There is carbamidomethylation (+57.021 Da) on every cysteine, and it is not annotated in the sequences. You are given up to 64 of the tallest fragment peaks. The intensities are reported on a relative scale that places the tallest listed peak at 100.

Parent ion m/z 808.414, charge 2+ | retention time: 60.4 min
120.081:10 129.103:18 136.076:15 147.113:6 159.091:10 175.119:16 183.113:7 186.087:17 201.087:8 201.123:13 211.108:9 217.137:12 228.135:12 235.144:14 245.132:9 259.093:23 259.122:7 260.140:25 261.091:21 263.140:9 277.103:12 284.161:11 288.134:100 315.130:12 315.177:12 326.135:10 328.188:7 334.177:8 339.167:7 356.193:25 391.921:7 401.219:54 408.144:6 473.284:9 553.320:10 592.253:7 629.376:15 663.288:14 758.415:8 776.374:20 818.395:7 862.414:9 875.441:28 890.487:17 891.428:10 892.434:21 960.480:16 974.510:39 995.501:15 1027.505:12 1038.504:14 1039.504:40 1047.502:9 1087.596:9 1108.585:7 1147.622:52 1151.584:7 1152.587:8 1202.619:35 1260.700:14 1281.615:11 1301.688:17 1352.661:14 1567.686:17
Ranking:
#1 NAEVDIVVIAACGER	0.90
PTMs: only the fixed ones
Calculated mass: 1614.8036 Da
Matched intensity: 21%
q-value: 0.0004
Source protein: V-type ATP synthase alpha chain (atpA, A0A0B7GVM1)
Order not fixed by the main ion series: N1-A2, A11-E14
Peaks accounted for:
y1 175.119
b2 186.087
b3 315.130
internal VDI 328.188
y5 592.253
y6 663.288
y7 776.374
y8 875.441
y9 974.510
y10 1087.596
y11 1202.619
y12 1301.688
Likely interfering peptide: VYAEIFGTENFPAR (2+), giving b2 263.140, b3 334.177, y8 891.428, y9 1038.504, y10 1151.584

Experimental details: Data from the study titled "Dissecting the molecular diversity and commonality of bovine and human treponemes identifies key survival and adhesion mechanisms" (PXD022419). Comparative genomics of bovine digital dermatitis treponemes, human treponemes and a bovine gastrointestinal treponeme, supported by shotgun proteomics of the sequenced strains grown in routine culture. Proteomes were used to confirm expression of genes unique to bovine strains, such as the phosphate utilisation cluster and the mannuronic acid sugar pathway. Recorded for this sample: organism: Treponema phagedenis; material: cell pellet. Digestion: trypsin. Recorded on Q Exactive.